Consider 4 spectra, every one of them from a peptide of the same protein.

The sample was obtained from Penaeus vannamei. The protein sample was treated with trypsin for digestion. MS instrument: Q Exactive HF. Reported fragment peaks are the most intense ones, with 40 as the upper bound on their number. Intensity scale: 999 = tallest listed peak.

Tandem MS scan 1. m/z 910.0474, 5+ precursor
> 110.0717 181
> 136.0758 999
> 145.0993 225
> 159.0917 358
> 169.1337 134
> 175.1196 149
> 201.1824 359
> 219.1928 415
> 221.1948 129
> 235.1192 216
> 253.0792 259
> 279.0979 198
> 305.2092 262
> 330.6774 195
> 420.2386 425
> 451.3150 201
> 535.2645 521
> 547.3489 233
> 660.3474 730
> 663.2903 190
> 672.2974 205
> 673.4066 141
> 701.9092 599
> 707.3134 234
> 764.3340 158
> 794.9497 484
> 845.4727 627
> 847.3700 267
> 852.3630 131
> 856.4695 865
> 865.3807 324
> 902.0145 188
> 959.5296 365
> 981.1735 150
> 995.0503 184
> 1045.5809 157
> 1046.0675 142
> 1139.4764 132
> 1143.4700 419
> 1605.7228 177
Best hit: [iTRAQ8plex]-DN[Deamidated]GDGTYDVTYVPHAEGTMQTADITWGGK[iTRAQ8plex]PVPGSPFR (99%)
Annotation: 110.0717 -> H immonium, 136.0758 -> Y immonium, 159.0917 -> W immonium, 175.1196 -> y1, 235.1192 -> internal PH, 279.0979 -> internal YD, 330.6774 -> y6 2+, 420.2386 -> b1, 535.2645 -> b2, 547.3489 -> internal GGK[iTRAQ8plex], 660.3474 -> y6, 673.4066 -> y10 2+, 701.9092 -> y11 2+, 707.3134 -> b4, 764.3340 -> b5, 794.9497 -> y12 2+, 845.4727 -> y13 2+, 847.3700 -> b6-H2O, 856.4695 -> y8, 865.3807 -> b6, 902.0145 -> y14 2+, 959.5296 -> y15 2+, 981.1735 -> y25 3+, 995.0503 -> y16 2+, 1045.5809 -> y17 2+, 1143.4700 -> b8, 1605.7228 -> b12

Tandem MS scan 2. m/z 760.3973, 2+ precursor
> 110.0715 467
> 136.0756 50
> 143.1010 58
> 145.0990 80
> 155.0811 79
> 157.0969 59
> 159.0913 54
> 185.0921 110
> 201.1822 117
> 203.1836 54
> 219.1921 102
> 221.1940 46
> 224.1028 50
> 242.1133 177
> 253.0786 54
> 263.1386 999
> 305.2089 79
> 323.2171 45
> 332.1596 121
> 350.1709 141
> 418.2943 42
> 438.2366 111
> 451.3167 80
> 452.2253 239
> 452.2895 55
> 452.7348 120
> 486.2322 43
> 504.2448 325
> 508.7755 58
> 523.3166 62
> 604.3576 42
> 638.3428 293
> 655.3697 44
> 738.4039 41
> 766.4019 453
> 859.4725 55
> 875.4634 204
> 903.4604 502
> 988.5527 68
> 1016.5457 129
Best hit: [iTRAQ8plex]-FADQHIPGSPF (99%)
Annotation: 110.0715 -> H immonium, 155.0811 -> internal PG, 157.0969 -> internal SP-CO, 185.0921 -> internal SP, 224.1028 -> internal PGS-H2O, 242.1133 -> internal PGS, 263.1386 -> y2, 332.1596 -> y3-H2O, 350.1709 -> y3, 486.2322 -> y5-H2O, 504.2448 -> y5, 508.7755 -> b6 2+, 523.3166 -> b2, 638.3428 -> b3, 738.4039 -> a4, 766.4019 -> b4, 875.4634 -> a5, 903.4604 -> b5, 988.5527 -> a6, 1016.5457 -> b6

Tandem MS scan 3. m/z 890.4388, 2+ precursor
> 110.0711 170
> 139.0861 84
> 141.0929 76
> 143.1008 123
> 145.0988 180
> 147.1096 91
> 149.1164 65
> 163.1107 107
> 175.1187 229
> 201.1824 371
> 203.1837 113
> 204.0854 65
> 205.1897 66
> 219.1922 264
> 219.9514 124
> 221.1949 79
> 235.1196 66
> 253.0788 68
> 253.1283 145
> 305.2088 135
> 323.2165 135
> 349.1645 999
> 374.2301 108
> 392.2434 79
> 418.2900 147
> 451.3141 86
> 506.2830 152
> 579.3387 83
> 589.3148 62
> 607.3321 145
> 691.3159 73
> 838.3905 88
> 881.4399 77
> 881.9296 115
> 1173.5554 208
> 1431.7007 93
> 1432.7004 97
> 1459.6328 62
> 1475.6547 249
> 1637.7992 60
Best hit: [iTRAQ8plex]-SNTPTHFNIDC[Propionamide]R (90%)
Annotation: 110.0711 -> H immonium, 175.1187 -> y1, 349.1645 -> y2, 392.2434 -> b1, 506.2830 -> b2, 579.3387 -> a3, 589.3148 -> b3-H2O, 607.3321 -> b3, 691.3159 -> y5, 838.3905 -> y6, 881.4399 -> p-H2O 2+, 881.9296 -> p-NH3 2+, 1173.5554 -> y9, 1431.7007 -> b10, 1432.7004 -> b10 isotope

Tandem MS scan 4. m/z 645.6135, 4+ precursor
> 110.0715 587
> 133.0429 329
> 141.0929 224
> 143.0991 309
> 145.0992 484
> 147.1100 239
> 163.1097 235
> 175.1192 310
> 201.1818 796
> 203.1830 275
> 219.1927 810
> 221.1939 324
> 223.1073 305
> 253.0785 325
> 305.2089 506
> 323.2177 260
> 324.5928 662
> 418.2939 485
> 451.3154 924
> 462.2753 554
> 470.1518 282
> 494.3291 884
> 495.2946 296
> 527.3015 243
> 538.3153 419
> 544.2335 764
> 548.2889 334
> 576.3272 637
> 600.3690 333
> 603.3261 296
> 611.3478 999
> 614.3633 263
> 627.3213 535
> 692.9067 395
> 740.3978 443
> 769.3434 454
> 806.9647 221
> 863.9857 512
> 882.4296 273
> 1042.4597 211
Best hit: [iTRAQ8plex]-LHK[iTRAQ8plex]PDGQVENLEC[Carbamidomethyl]K[iTRAQ8plex] (99%)
Annotation: 110.0715 -> H immonium, 133.0429 -> C(cam) immonium, 305.2089 -> intact tag, 418.2939 -> b1, 451.3154 -> y1, 462.2753 -> b7 3+, 494.3291 -> b3 2+, 495.2946 -> b8 3+, 538.3153 -> b9 3+, 576.3272 -> b10 3+, 600.3690 -> b5 2+, 611.3478 -> y2, 692.9067 -> b7 2+, 740.3978 -> y3, 806.9647 -> b9 2+, 863.9857 -> b10 2+

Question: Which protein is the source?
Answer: Putative filamin-A isoform X3 (C7M84_021887, A0A423U897).

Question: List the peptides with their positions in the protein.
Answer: LHKPDGQVENLECK (173-186), SNTPTHFNIDCR (636-647), FADQHIPGSPF (900-910), DNGDGTYDVTYVPHAEGTMQTADITWGGKPVPGSPFR (974-1010).

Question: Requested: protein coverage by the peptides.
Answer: Sequence coverage: 74/1026 residues, 7%.